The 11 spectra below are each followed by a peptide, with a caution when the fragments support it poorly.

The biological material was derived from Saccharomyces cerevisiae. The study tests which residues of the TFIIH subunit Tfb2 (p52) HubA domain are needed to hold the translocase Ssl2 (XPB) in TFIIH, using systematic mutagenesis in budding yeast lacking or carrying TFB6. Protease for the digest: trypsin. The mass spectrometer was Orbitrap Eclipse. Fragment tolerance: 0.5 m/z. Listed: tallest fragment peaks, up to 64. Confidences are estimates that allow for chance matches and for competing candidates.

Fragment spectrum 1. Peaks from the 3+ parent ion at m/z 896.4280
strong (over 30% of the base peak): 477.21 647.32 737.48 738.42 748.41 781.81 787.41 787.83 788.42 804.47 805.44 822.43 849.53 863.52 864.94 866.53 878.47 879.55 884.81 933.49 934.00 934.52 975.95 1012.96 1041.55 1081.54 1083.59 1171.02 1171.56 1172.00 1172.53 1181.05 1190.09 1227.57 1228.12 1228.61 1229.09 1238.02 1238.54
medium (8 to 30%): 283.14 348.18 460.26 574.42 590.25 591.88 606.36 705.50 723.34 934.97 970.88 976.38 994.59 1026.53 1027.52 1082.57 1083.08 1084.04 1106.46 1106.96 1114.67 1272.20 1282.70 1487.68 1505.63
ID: no reliable match
Measured neutral mass: 2686.262 Da

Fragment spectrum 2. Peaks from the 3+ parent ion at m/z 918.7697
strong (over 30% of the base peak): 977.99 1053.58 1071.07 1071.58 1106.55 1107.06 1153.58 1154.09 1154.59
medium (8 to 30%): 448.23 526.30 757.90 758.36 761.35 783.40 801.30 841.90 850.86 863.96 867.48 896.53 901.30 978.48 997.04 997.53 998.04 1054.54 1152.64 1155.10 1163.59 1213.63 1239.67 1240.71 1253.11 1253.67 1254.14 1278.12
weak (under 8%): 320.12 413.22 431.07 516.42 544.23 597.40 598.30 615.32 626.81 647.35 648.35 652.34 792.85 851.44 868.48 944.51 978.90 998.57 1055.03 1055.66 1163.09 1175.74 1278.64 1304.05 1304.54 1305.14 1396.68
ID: TM(ox)AQPTDPKDQEGVSVWSYEDLIK isolated at M+1
Confidence: fairly high
PTMs: oxidation on M2; Monoisotopic mass: 2752.2902 Da; Matched intensity: 30%; Source protein: General transcription and DNA repair factor IIH helicase subunit XPD/RAD3 (RAD3, P06839); Measured neutral mass: 2753.287 Da (M+1 peak)
Fragment annotation: y7 = 867.48; y8 +W = 1053.58; y9 +V = 1152.64; y10 +S = 1239.67; y17²⁺ = 997.04; y20²⁺ +PTD = 1153.58; y22²⁺ +AQ = 1253.11; b3 +TM(ox)A = 320.12; b4 +Q = 448.23; b7 +PTD = 761.35; b11²⁺ = 615.32; b14²⁺ +EGV = 757.90; b15²⁺ +S = 801.30; b16²⁺ +V = 850.86; b23²⁺ = 1304.05; b16-H2O²⁺ = 841.90; b18-H2O²⁺ = 978.48; y7 iso1 = 868.48; y10 iso1 = 1240.71

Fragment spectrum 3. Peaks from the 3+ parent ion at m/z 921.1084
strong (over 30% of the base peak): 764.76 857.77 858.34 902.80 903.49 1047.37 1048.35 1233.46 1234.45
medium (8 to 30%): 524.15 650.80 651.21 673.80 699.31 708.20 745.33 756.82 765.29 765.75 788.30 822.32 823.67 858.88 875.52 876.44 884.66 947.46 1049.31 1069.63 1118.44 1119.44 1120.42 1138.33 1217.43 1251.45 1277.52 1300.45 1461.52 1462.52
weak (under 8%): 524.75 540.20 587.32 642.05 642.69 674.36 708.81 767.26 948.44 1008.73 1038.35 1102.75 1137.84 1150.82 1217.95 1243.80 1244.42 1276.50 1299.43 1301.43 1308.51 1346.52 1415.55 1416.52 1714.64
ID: GNRPDFTMQPGVDIN(deam)GNSDGTVDILK
Confidence: fairly high
PTMs: deamidation on N15; Monoisotopic mass: 2760.3025 Da; Precursor mass error: +0.3 ppm; Matched intensity: 56%; Source protein: General transcription and DNA repair factor IIH subunit TFB1 (TFB1, P32776); Measured neutral mass: 2760.303 Da
Fragment annotation: y5 = 587.32; y7 +GT = 745.33; y9 +SD = 947.46; y11 +GN = 1118.44; y12 +N(deam) = 1233.46; y13 +I = 1346.52; y13²⁺ = 673.80; y14 +D = 1461.52; y17 +PGV = 1714.64; y17²⁺ = 858.34; y20²⁺ +TMQ = 1038.35; y23²⁺ +PDF = 1217.43; b5 = 540.20; b7 +FT = 788.30; b9 +MQ = 1047.37; b9²⁺ = 524.15; b12 +PGV = 1300.45; b12²⁺ = 651.21; b13 +D = 1415.55; b13²⁺ = 708.20; b14²⁺ +I = 764.76; b15²⁺ +N(deam) = 822.32; b19²⁺ = 1008.73; b24²⁺ = 1251.45; b25²⁺ +L = 1308.51; b13-H2O²⁺ = 699.31; y9 iso1 = 948.44; b9 iso1 = 1048.35; y11 iso1 = 1119.44; y12 iso1 = 1234.45; b12 iso1 = 1301.43; b13 iso1 = 1416.52; y14 iso1 = 1462.52

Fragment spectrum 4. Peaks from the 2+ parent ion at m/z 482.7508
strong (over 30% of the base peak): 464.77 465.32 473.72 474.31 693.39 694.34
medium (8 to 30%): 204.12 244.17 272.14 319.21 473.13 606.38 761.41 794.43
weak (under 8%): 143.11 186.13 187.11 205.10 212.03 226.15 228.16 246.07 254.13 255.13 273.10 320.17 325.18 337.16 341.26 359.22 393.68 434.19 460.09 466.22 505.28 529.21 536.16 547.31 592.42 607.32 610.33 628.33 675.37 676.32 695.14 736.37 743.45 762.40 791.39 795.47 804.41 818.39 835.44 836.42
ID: (ac)-KTSTSVDGK
Confidence: medium
Alternatives: K(ac)TSTSVDGK (very low)
Source protein: Histone H2B.2 (HTB2, P02294); Measured neutral mass: 963.487 Da
Fragment annotation (first sequence): y2 +GK = 204.12; y3 +D = 319.21; y5 +SV = 505.28; y6 +T = 606.38; y7 +S = 693.39; y8 +T = 794.43; b2 +(ac)-KT = 272.14; b3 +S = 359.22; b5 +TS = 547.31; b7 +VD = 761.41; b8 +G = 818.39; y7-H2O = 675.37; b2-H2O = 254.13; b6-H2O = 628.33; b7-H2O = 743.45; a2 = 244.17; parent-H2O²⁺ = 473.72; y6 iso1 = 607.32; y7 iso1 = 694.34; b7 iso1 = 762.40; y8 iso1 = 795.47

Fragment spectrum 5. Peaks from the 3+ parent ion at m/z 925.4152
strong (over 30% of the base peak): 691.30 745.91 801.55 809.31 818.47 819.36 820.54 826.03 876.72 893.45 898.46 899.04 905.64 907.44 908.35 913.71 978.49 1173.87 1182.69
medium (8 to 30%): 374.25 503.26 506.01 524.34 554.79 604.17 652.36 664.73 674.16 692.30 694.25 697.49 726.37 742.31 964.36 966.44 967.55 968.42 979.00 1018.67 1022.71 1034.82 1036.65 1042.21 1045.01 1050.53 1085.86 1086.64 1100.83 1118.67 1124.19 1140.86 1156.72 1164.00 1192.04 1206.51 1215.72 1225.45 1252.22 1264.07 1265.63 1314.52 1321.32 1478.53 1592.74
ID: YYEFQNDELFELSEFQSTEAQR isolated at M+1
Confidence: fairly high
PTMs: none; Monoisotopic mass: 2772.2191 Da; Matched intensity: 16%; Source protein: Coronin-like protein (CRN1, Q06440); Measured neutral mass: 2773.224 Da (M+1 peak)
Fragment annotation: y3 +AQR = 374.25; y4 +E = 503.26; y5 +T = 604.17; y6 +S = 691.30; y8 +FQ = 966.44; y10 +SE = 1182.69; y15²⁺ = 907.44; b11 = 1478.53; b16²⁺ = 1042.21; y18²⁺ or b17²⁺ = 1085.86; y6 iso1 = 692.30

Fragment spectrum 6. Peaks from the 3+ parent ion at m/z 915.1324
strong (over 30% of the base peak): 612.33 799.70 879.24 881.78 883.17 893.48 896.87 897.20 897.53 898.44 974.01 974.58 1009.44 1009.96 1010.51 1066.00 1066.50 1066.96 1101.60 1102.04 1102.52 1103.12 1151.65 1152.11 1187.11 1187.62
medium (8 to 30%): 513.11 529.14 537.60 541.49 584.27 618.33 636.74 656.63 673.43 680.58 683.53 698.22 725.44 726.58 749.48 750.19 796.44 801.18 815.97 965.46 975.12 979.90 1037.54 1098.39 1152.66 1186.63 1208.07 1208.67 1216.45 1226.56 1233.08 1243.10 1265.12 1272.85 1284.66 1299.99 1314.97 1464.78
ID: GEAIAVAIAQMSTVDLASCDHGVVASVK isolated at M+1
Confidence: fairly high
Source protein: H/ACA ribonucleoprotein complex subunit CBF5 (CBF5, P33322); Measured neutral mass: 2742.375 Da (M+1 peak)
Fragment annotation: y15²⁺ = 750.19; y16²⁺ +T = 801.18; y20²⁺ = 1009.44; y20³⁺ = 673.43; y21²⁺ +I = 1066.00; y22²⁺ +A = 1102.04; y24²⁺ +AV = 1186.63; y25²⁺ +I = 1243.10; b6 = 541.49; b7 +A = 612.33; b8 +I = 725.44; b11-H2O = 1037.54; b13-NH3 = 1226.56; a7 or y6-H2O = 584.27; y8 or b9 = 796.44; y19²⁺ or b20²⁺ = 974.01

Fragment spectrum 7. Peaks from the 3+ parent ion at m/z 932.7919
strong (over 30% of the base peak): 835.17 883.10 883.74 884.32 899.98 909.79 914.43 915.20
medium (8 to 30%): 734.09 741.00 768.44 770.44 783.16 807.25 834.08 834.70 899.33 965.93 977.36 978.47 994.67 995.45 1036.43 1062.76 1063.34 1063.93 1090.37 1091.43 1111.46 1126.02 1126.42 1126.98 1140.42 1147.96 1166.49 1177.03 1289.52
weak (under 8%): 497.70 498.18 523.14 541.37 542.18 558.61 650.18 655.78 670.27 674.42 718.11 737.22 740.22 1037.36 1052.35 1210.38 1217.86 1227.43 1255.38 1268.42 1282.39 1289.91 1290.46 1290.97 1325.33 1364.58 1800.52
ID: VQSQSNYGIYSSDAQGDPNLEPLIAK isolated at M+2
Confidence: fairly high
PTMs: none; Monoisotopic mass: 2793.3457 Da; Matched intensity: 23%; Source protein: Mediator of RNA polymerase II transcription subunit 5 (NUT1, P53114); Measured neutral mass: 2795.354 Da (M+2 peak)
Fragment annotation: y5 = 541.37; y6 +E = 670.27; y7 +L = 783.16; y9²⁺ +PN = 497.70; y11 +GD = 1166.49; y14²⁺ +DAQ = 741.00; y17²⁺ +YSS = 909.79; y18²⁺ +I = 965.93; y22²⁺ = 1177.03; b7 = 807.25; b9 +GI = 977.36; b10 +Y = 1140.42; b11 +S = 1227.43; b17 = 1800.52; b20²⁺ +PNL = 1063.34; b24²⁺ = 1289.52; y13-H2O²⁺ = 674.42; b11-NH3 = 1210.38; y19²⁺ or y9 = 994.67; y5 iso1 = 542.18

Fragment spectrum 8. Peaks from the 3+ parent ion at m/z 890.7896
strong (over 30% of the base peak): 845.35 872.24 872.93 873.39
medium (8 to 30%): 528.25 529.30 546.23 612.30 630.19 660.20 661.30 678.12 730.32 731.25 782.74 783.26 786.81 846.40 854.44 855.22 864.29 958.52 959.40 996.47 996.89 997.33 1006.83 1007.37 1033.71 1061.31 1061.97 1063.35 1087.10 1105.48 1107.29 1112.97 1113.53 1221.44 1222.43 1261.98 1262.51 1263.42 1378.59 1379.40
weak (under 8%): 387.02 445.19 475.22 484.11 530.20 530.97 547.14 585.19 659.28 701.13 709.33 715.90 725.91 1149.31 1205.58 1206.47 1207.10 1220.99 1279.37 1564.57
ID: SLNSFEPFDEIVWFIDALTQGLK isolated at M+1
Confidence: high
PTMs: none; Monoisotopic mass: 2668.3425 Da; Matched intensity: 37%; Source protein: U3 small nucleolar RNA-associated protein 21 (UTP21, Q06078); Measured neutral mass: 2669.347 Da (M+1 peak)
Fragment annotation: y4 = 445.19; y5 +T = 546.23; y6 +L = 659.28; y7 +A = 730.32; y8 +D = 845.35; y9 +I = 958.52; y10 +F = 1105.48; y17²⁺ = 996.47; y18²⁺ +E = 1061.31; b6 = 678.12; b11 = 1279.37; b12 +V = 1378.59; b13 +W = 1564.57; b13²⁺ = 783.26; b19²⁺ = 1112.97; b21²⁺ +QG = 1205.58; b22²⁺ +L = 1261.98; y5-H2O = 528.25; y5-NH3 = 529.30; b6-H2O = 660.20; b10-NH3 = 1149.31; y5 iso1 = 547.14; y7 iso1 = 731.25; y8 iso1 = 846.40; y9 iso1 = 959.40; b12 iso1 = 1379.40

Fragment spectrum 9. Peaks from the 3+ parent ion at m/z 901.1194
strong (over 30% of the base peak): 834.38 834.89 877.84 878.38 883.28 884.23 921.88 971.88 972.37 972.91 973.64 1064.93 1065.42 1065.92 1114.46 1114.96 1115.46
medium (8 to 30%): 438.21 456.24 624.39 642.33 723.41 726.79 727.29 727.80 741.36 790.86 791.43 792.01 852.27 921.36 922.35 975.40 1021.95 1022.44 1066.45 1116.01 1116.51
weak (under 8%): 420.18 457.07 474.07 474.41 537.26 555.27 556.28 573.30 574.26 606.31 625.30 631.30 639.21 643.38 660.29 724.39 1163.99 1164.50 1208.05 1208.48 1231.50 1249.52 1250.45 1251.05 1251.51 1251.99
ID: SLSSVVSVTSSSQPVTCNVAHPATNTK
Confidence: fairly high
Measured neutral mass: 2700.336 Da
Fragment annotation: y6 = 631.30; y8²⁺ +AH = 420.18; y14²⁺ = 726.79; y15²⁺ +Q = 790.86; y16²⁺ +S = 834.38; y17²⁺ +S = 878.38; y18²⁺ +S = 921.88; y19²⁺ +T = 972.37; y20²⁺ +V = 1021.95; y21²⁺ +S = 1065.42; y22²⁺ +V = 1114.96; y23²⁺ +V = 1163.99; y25²⁺ +SS = 1251.05; b6 = 573.30; b7 +S = 660.29; b13 = 1249.52; b15²⁺ +PV = 723.41; b5-H2O = 456.24; b6-H2O = 555.27; b7-H2O = 642.33; b8-H2O = 741.36; b5-H2O iso1 = 457.07; b7-H2O iso1 = 643.38; b13 iso1 = 1250.45

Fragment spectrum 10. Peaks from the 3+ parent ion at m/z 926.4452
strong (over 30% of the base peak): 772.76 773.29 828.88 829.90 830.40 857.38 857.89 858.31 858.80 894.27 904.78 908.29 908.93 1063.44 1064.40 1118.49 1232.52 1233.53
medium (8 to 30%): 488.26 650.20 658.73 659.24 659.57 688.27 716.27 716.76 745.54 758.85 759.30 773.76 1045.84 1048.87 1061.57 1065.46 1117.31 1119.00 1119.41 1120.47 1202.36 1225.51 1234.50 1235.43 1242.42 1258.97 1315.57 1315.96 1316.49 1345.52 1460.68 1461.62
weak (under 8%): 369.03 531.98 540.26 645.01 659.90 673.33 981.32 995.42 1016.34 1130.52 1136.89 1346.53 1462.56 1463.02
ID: GNRPDFTM(ox)QPGVDINGNSDGTVDILK isolated at M+1
Confidence: high
PTMs: oxidation on M8; Monoisotopic mass: 2775.3134 Da; Matched intensity: 44%; Source protein: General transcription and DNA repair factor IIH subunit TFB1 (TFB1, P32776); Measured neutral mass: 2776.314 Da (M+1 peak)
Fragment annotation: y4 = 488.26; y6 +TV = 688.27; y10 = 1061.57; y11 +G = 1118.49; y12 +N = 1232.52; y13 +I = 1345.52; y13²⁺ = 673.33; y14 +D = 1460.68; y17²⁺ +PGV = 857.89; y19²⁺ +M(ox)Q = 995.42; y20²⁺ +T = 1045.84; y21²⁺ +F = 1119.00; y23²⁺ +PD = 1225.51; b5 = 540.26; b9 = 1063.44; b12 +PGV = 1316.49; b12²⁺ = 658.73; b13²⁺ +D = 716.27; b14²⁺ +I = 772.76; b19²⁺ = 1016.34; b23²⁺ = 1202.36; b24²⁺ +I = 1258.97; b25²⁺ +L = 1315.96; b9 iso1 = 1064.40; y12 iso1 = 1233.53; y13 iso1 = 1346.53; y14 iso1 = 1461.62

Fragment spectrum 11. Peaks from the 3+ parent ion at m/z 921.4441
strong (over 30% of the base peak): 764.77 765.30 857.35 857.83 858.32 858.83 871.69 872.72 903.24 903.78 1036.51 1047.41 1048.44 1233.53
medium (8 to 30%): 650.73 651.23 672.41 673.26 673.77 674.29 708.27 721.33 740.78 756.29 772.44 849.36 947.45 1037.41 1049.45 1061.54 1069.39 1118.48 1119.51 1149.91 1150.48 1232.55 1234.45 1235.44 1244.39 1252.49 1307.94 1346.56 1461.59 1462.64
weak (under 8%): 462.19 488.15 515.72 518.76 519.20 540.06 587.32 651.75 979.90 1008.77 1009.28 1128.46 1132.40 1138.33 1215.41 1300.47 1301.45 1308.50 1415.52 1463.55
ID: GNRPDFTMQPGVDIN(deam)GNSDGTVDILK isolated at M+1
Confidence: fairly high
PTMs: deamidation on N15; Monoisotopic mass: 2760.3025 Da; Matched intensity: 46%; Source protein: General transcription and DNA repair factor IIH subunit TFB1 (TFB1, P32776); Measured neutral mass: 2761.310 Da (M+1 peak)
Fragment annotation: y4 = 488.15; y5 +V = 587.32; y9 = 947.45; y10 +N = 1061.54; y11 +G = 1118.48; y12 +N(deam) = 1233.53; y13 +I = 1346.56; y13²⁺ = 673.77; y14 +D = 1461.59; y17²⁺ +PGV = 857.83; b5 = 540.06; b9 = 1047.41; b12 +PGV = 1300.47; b12²⁺ = 651.23; b13 +D = 1415.52; b13²⁺ = 708.27; b14²⁺ +I = 764.77; b19²⁺ = 1008.77; b25²⁺ = 1307.94; y12-H2O = 1215.41; b22-H2O²⁺ = 1128.46; b14-NH3²⁺ or b14-H2O²⁺ = 756.29; b9 iso1 = 1048.44; y11 iso1 = 1119.51; y12 iso1 = 1234.45; b12 iso1 = 1301.45; y14 iso1 = 1462.64